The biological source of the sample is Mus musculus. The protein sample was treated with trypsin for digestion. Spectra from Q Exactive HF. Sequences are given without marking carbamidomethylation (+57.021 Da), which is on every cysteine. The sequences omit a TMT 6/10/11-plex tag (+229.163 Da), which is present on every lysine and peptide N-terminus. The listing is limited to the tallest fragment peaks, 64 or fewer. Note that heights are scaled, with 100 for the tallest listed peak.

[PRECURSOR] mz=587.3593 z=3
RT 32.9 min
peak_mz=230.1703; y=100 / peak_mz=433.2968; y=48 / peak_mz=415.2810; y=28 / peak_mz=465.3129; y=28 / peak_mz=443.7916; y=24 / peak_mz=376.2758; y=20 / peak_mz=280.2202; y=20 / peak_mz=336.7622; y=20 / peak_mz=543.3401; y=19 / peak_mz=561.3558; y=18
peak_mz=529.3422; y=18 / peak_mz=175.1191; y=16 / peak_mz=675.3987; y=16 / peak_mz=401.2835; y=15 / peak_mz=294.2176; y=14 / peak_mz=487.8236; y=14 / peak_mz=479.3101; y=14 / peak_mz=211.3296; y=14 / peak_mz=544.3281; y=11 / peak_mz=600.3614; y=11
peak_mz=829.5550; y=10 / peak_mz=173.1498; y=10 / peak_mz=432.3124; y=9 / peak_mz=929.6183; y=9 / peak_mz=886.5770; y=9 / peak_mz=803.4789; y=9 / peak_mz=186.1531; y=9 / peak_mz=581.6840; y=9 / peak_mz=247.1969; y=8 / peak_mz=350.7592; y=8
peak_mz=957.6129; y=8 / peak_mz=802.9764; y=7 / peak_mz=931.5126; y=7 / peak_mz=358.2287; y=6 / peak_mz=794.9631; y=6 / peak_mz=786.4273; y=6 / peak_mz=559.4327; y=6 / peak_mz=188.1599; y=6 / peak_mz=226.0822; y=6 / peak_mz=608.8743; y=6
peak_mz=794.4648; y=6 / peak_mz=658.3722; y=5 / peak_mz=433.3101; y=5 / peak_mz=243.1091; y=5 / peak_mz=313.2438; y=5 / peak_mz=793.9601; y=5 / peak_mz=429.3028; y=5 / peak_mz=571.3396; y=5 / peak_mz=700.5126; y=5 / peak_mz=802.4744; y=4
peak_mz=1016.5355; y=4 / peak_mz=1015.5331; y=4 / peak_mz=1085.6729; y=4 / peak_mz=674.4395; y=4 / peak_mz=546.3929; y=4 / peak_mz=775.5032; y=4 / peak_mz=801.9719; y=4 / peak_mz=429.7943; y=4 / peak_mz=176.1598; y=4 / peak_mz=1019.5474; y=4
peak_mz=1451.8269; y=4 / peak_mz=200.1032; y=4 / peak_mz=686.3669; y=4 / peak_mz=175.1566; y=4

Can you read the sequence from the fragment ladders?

The neutral mass is 1759.056 Da for the 3+ precursor at m/z 587.3593.

y series (read from the C-terminus; start 19.018, water plus a proton):
y1 376.2758: +357.2580 = K(+229.16)
y2 433.2968: +57.0210 = G
y3 561.3558: +128.0590 = Q
y4 675.3987: +114.0429 = N
y 931.5126: +256.1139 = maybe Q + Q
Spacing between the final y ion and MH+: 828.55 = residues not identified by this step

b series, reading in from the N-terminus, initial value a proton (1.007):
b2 700.5126: +699.5053 = a gap consistent with K(+229.16) + L/I, after taking off the terminal +229.16
b3 829.5550: +129.0424 = E
b4 886.5770: +57.0220 = G
b5 957.6129: +71.0359 = A
b6 1085.6729: +128.0600 = Q

What the steps support is [699.5053]EGAQNQGK; they leave the rest open.

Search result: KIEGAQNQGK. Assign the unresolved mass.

The gap of 699.5053 is [TMT6plex]-K[TMT6plex]I, calculated 699.505.
Its calculated mass is 1759.056 Da, and the precursor gives 1759.056.

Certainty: 0.99
Peak annotations:
- AQ internal, 200.1032
- tag ion, 230.1703
- QN internal, 243.1091
- b1^2, 294.2176
- b2^2, 350.7592
- y1, 376.2758
- b3^2, 415.2810
- y2, 433.2968
- b4^2, 443.7916
- b5^2, 479.3101
- b6^2, 543.3401
- y3-17, 544.3281
- a1, 559.4327
- y3, 561.3558
- parent-17^3, 581.6840
- b7^2, 600.3614
- y4-17, 658.3722
- y4, 675.3987
- b2, 700.5126
- y5-17, 786.4273
- b3, 829.5550
- b4, 886.5770
- a5, 929.6183
- y7, 931.5126
- b5, 957.6129
- b6, 1085.6729